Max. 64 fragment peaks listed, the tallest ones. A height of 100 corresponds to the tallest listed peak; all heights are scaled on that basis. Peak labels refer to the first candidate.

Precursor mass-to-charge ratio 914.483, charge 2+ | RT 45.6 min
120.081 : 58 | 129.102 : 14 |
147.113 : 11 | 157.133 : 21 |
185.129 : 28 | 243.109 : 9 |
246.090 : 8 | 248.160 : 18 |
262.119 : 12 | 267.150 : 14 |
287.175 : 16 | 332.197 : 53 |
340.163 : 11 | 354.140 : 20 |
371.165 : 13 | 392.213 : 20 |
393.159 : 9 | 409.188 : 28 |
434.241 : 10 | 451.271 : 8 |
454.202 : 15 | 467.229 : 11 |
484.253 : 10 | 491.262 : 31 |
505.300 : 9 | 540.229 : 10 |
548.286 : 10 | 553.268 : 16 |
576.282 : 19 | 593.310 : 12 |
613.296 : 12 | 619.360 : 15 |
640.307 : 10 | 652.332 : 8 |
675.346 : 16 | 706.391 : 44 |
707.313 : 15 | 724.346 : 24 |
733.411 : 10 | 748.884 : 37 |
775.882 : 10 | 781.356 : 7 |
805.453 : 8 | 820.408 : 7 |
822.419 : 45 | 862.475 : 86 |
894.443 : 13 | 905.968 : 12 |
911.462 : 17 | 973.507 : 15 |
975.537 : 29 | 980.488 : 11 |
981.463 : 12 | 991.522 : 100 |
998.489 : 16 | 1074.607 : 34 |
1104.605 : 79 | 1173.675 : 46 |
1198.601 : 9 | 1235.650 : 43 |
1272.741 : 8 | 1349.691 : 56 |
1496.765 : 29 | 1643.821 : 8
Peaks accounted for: 991.522 y9, 862.475 y8, 1104.605 y10, 120.081 immonium F, 1349.691 y12, 332.197 b3, 822.419 y14++, 706.391 y6, 1235.650 y11, 748.884 y13++, 491.262 y4, 1496.765 y13, 409.188 internal FFN, 185.129 b2, 724.346 b6, 157.133 a2, 576.282 b5-NH3, 248.160 y2, 675.346 y12++, 707.313 b6-NH3, 619.360 y5, 973.507 y9-H2O, 129.102 y1-H2O, 593.310 b5, 262.119 internal FN, 905.968 precursor-NH3++, 147.113 y1, 540.229 internal FFNM, 434.241 y3, 393.159 internal FNM, 805.453 y7, 1643.821 y14, 246.090 internal NM, 820.408 b7-NH3
Best candidate: ALFFNMIEGVSKGWTK (confident, 99%)
PTMs: none | Formula: C86H130N20O22S | Calculated mass: 1826.9389 Da | Explained intensity: 69% | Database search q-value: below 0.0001 | Organism: Cellulophaga lytica | Precursor neutral mass: 1826.951 Da | Order not fixed by the main ion series: A1-L2

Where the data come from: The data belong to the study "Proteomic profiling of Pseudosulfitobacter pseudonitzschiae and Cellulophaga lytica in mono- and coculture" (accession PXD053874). The study covers Cellulophaga lytica and Pseudosulfitobacter pseudonitzschiae. Sample details: material: cells from agar colonies; medium: RMAR agar (1.2% agar). The peptides come from proteins digested with trypsin. Setup: Orbitrap Exploris 480, HCD.